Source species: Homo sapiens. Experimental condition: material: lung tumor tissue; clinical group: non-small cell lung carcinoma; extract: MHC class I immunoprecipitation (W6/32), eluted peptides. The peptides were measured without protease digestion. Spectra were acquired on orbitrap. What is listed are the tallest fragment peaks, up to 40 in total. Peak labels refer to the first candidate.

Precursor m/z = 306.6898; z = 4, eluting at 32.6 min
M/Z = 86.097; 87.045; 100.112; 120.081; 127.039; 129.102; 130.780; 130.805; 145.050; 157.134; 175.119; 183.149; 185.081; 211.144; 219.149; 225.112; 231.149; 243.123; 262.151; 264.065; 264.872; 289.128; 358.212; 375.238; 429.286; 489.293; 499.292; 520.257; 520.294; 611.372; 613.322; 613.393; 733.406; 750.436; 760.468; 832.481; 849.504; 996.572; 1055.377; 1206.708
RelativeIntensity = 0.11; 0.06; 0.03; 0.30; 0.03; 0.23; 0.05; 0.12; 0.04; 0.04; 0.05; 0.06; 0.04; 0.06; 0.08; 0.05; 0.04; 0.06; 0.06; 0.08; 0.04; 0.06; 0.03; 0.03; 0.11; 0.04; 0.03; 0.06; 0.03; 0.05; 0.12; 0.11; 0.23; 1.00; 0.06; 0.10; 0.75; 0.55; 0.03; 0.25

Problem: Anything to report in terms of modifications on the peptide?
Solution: Modifications to report: none.

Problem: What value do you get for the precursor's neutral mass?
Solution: Subtract 1.00728 from the m/z and multiply the result by 4: 1222.730 Da.

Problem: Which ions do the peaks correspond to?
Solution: imm. F 120.08; y1 175.12; b2-NH3 211.14; y2 262.15; b3-NH3 358.21; b3 375.24; GRFK internal 489.29; y6-NH3 733.41; y6 750.44; y7-NH3 832.48; y7 849.50; y8 996.57

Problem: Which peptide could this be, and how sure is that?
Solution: KVFVGRFKSR [almost certain, 99%]

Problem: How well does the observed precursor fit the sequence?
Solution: Taking 306.6897 as the calculated m/z, the error equals +0.2 ppm.

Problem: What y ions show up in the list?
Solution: y1, y2, y6, y7 and y8.

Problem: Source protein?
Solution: Polyadenylate-binding protein 1 (PABPC1, P11940), residues 167 to 176 (other genes whose proteins hold it: 1).

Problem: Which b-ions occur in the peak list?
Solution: b3.